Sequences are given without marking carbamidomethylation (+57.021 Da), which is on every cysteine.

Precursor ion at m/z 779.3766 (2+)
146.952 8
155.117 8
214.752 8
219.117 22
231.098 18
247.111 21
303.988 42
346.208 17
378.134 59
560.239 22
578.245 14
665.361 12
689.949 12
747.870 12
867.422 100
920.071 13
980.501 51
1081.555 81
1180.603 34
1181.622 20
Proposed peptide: TEM(ox)VTISDTFAAQK
Confidence: 0.99
Other possibilities: none found
Modifications: oxidation on M3
Chemical formula: C66H108N16O25S
Calculated mass: 1556.7392 Da
Precursor error: -0.4 ppm
Intensity explained: 78%
Bonds covered: 7 of 13
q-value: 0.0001
Precursor neutral mass: 1556.739 Da
Order not shown by the fragments: T1-E2, S7-D8, T9-A11, A12-K14
Peaks accounted for:
m/z 219.12: int. M(ox)V-CO
m/z 231.10: b2
m/z 247.11: int. M(ox)V
m/z 346.21: y3
m/z 378.13: b3
m/z 560.24: b5-H2O
m/z 578.25: b5
m/z 665.36: y6
m/z 867.42: y8
m/z 980.50: y9
m/z 1081.56: y10
m/z 1180.60: y11

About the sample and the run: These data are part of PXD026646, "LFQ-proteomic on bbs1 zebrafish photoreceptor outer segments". In terms of species, the sample is from Danio rerio. Cleaved with trypsin. Acquisition details: instrument Q Exactive HF, fragmentation HCD.